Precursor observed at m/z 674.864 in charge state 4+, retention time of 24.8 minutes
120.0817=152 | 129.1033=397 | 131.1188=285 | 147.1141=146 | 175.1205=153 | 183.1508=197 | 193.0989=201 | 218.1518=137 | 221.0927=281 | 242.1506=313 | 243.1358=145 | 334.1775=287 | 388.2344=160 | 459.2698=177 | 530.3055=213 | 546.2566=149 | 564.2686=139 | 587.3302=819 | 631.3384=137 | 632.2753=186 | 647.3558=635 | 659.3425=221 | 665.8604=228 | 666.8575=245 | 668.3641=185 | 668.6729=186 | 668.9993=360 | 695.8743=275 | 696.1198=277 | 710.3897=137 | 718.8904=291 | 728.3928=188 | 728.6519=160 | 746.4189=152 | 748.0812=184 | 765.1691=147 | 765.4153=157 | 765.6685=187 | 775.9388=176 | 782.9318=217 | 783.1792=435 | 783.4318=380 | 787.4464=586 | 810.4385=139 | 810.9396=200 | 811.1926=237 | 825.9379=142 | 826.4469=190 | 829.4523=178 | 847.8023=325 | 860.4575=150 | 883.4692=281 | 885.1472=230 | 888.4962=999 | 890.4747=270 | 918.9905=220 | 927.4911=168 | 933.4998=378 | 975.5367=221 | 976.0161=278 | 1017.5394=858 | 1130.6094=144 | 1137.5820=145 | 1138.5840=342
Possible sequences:
1. GIFHKDKLPNGQTLTDANVGQW[+15.9949]IK, probability 35%
Identified fragments:
y1 147.1141
y5 647.3558
y6 746.4189
y7 860.4575
b7 826.4469
b12++ 668.3641
b13++ 718.8904
b15++ 825.9379
b16++ 883.4692
b17++ 918.9905
b18++ 976.0161
y1-H2O 129.1033
y17-NH3++ 927.4911
Imm-F 120.0817

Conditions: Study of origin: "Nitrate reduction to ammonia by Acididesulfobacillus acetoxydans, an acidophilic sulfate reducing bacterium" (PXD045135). The analysed material came from Acididesulfobacillus acetoxydans. Experimental condition: strain: DSM 29876; material: cells; medium: anoxic basal medium with glycerol and yeast extract; time: mid-exponential phase; treatment: nitrate as electron acceptor (20 mM nitrate). The protease here was trypsin. MS instrument: Orbitrap Exploris 480 | fragmentation: HCD.